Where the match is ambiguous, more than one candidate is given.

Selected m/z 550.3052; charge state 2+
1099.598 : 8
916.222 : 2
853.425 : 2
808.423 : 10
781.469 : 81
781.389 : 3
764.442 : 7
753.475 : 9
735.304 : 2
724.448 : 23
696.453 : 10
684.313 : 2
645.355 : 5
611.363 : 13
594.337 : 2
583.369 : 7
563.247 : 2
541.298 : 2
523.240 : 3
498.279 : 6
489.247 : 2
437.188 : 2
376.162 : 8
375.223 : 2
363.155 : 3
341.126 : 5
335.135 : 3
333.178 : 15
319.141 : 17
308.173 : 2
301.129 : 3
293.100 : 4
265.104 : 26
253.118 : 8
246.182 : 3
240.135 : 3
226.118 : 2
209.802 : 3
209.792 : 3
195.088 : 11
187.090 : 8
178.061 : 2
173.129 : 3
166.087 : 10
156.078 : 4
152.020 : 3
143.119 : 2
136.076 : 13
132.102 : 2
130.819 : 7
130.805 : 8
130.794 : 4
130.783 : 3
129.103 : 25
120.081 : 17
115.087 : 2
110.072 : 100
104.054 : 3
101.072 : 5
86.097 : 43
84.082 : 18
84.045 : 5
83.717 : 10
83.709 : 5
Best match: RVQNLLGHY [99%]
Molecular formula: C49H78N16O13; Theoretical neutral mass: 1098.5934 Da; Share of listed intensity explained: 60%; Bonds covered: 4 of 8; Observed mass: 1098.596 Da
Annotation:
1099.598 : 8 [p+]
916.222 : 2 [unknown]
853.425 : 2 [unknown]
808.423 : 10 [unknown]
781.469 : 81 [b7+]
781.389 : 3 [unknown]
764.442 : 7 [b7-NH3+]
753.475 : 9 [a7+]
735.304 : 2 [unknown]
724.448 : 23 [b6+]
696.453 : 10 [a6+]
684.313 : 2 [unknown]
645.355 : 5 [unknown]
611.363 : 13 [b5+]
594.337 : 2 [b5-NH3+]
583.369 : 7 [a5+]
563.247 : 2 [unknown]
541.298 : 2 [p-H2O++]
523.240 : 3 [unknown]
498.279 : 6 [b4+]
489.247 : 2 [y4+]
437.188 : 2 [unknown]
376.162 : 8 [y3+]
375.223 : 2 [unknown]
363.155 : 3 [unknown]
341.126 : 5 [unknown]
335.135 : 3 [unknown]
333.178 : 15 [unknown]
319.141 : 17 [y2+]
308.173 : 2 [internal-LGH]
301.129 : 3 [y2-H2O+]
293.100 : 4 [unknown]
265.104 : 26 [unknown]
253.118 : 8 [unknown]
246.182 : 3 [unknown]
240.135 : 3 [unknown]
226.118 : 2 [unknown]
209.802 : 3 [unknown]
209.792 : 3 [unknown]
195.088 : 11 [internal-GH]
187.090 : 8 [unknown]
178.061 : 2 [unknown]
173.129 : 3 [unknown]
166.087 : 10 [unknown]
156.078 : 4 [unknown]
152.020 : 3 [unknown]
143.119 : 2 [unknown]
136.076 : 13 [Y immonium]
132.102 : 2 [unknown]
130.819 : 7 [unknown]
130.805 : 8 [unknown]
130.794 : 4 [unknown]
130.783 : 3 [unknown]
129.103 : 25 [unknown]
120.081 : 17 [unknown]
115.087 : 2 [unknown]
110.072 : 100 [H immonium]
104.054 : 3 [unknown]
101.072 : 5 [Q immonium]
86.097 : 43 [L/I immonium]
84.082 : 18 [unknown]
84.045 : 5 [Q-NH3 immonium]
83.717 : 10 [unknown]
83.709 : 5 [unknown]

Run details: In terms of species, the sample is from Homo sapiens. Recorded for this sample: material: leukemic blasts; clinical group: acute myeloid leukemia; extract: MHC class I peptides. Peptides analyzed as is, no protease digest. The measurements were made on Q Exactive HF.